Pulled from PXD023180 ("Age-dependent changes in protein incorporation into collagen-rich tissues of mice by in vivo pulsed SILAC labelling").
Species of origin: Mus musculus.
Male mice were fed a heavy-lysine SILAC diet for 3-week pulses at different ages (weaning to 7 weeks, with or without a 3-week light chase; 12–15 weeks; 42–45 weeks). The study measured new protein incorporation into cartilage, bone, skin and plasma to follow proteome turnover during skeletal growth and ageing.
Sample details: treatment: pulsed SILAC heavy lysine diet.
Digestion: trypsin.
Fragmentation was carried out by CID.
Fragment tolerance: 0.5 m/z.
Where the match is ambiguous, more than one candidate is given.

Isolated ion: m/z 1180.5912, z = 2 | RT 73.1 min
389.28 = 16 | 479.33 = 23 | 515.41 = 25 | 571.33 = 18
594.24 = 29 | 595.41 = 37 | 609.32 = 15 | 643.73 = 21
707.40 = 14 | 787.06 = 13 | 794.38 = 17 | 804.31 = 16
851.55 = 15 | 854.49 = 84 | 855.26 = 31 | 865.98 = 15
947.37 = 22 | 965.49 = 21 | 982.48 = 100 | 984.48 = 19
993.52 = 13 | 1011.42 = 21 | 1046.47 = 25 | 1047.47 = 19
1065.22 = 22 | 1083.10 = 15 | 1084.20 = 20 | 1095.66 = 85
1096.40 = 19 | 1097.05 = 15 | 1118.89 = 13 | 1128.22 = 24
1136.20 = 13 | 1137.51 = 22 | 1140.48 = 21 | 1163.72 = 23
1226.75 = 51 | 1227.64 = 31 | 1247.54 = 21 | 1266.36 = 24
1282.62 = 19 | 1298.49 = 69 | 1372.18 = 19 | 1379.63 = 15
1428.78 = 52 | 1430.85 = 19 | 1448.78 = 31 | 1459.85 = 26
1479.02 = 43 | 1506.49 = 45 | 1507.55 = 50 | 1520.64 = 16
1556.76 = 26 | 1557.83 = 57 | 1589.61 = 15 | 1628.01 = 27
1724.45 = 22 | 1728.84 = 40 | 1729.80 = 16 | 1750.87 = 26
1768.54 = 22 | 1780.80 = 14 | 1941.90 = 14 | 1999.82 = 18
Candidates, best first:
#1 VAM(+15.99)QDATAQMAMLQFISSGLPK(+6.02) | 90%
PTMs: oxidation on M3 and a heavy SILAC label on K22; Molecular formula: C95[13C]6H168N26O32S3; Calculated mass: 2359.1681 Da; Matched intensity: 41%; Backbone bonds with an ion: 9 of 21; Precursor neutral mass: 2359.168 Da
Labelled peaks:
389.28 = 16 none | 479.33 = 23 none | 515.41 = 25 none | 571.33 = 18 none
594.24 = 29 y(6) | 595.41 = 37 none | 609.32 = 15 none | 643.73 = 21 none
707.40 = 14 y(7) | 787.06 = 13 none | 794.38 = 17 none | 804.31 = 16 b(8)
851.55 = 15 none | 854.49 = 84 y(8) | 855.26 = 31 none | 865.98 = 15 none
947.37 = 22 none | 965.49 = 21 y(9)-17 | 982.48 = 100 y(9) | 984.48 = 19 none
993.52 = 13 none | 1011.42 = 21 none | 1046.47 = 25 b(10)-17 | 1047.47 = 19 b(10)-17+i
1065.22 = 22 none | 1083.10 = 15 none | 1084.20 = 20 none | 1095.66 = 85 y(10)
1096.40 = 19 none | 1097.05 = 15 none | 1118.89 = 13 none | 1128.22 = 24 none
1136.20 = 13 none | 1137.51 = 22 none | 1140.48 = 21 none | 1163.72 = 23 none
1226.75 = 51 y(11) | 1227.64 = 31 y(11)+i | 1247.54 = 21 b(12)-18 | 1266.36 = 24 none
1282.62 = 19 none | 1298.49 = 69 none | 1372.18 = 19 none | 1379.63 = 15 none
1428.78 = 52 y(13) | 1430.85 = 19 none | 1448.78 = 31 none | 1459.85 = 26 none
1479.02 = 43 none | 1506.49 = 45 b(14) | 1507.55 = 50 b(14)+i | 1520.64 = 16 none
1556.76 = 26 y(14) | 1557.83 = 57 none | 1589.61 = 15 none | 1628.01 = 27 none
1724.45 = 22 none | 1728.84 = 40 y(16) | 1729.80 = 16 y(16)+i | 1750.87 = 26 none
1768.54 = 22 none | 1780.80 = 14 none | 1941.90 = 14 none | 1999.82 = 18 none